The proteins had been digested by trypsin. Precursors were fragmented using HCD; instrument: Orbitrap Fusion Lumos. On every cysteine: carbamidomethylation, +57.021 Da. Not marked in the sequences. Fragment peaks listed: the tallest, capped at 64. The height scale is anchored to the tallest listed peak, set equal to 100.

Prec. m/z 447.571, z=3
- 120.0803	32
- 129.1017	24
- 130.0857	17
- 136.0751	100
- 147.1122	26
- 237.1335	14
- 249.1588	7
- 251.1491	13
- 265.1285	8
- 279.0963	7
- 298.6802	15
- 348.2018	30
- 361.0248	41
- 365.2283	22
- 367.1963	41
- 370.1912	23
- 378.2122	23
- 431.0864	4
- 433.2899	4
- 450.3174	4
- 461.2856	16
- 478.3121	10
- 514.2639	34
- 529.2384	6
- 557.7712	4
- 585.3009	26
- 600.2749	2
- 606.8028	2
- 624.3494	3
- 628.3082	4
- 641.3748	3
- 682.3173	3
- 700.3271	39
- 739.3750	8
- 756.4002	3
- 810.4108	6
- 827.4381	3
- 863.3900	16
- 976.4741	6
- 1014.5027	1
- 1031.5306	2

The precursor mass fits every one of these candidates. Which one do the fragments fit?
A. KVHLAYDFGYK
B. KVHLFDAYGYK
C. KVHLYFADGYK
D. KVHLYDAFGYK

Best fit: D
Series b and y, matched ions: 10 for A, 8 for B, 10 for C and 14 for D.

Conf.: near certain
Explained peaks: 136.0751 -> immonium Y, 367.1963 -> y3, 700.3271 -> y6, 514.2639 -> y4, 120.0803 -> immonium F, 348.2018 -> b3-NH3, 585.3009 -> y5, 147.1122 -> y1, 129.1017 -> y1-H2O, 370.1912 -> b6-NH3 2+, 365.2283 -> b3, 130.0857 -> y1-NH3, 863.3900 -> y7, 461.2856 -> b4-NH3, 237.1335 -> internal VH, 251.1491 -> internal HL, 478.3121 -> b4, 739.3750 -> b6-NH3, 279.0963 -> internal YD, 810.4108 -> b7-NH3, 976.4741 -> y8, 529.2384 -> internal HLYD, 450.3174 -> a4, 682.3173 -> y6-H2O, 827.4381 -> b7, 756.4002 -> b6, 624.3494 -> b5-NH3, 641.3748 -> b5, 606.8028 -> y10 2+, 1031.5306 -> b9, 1014.5027 -> b9-NH3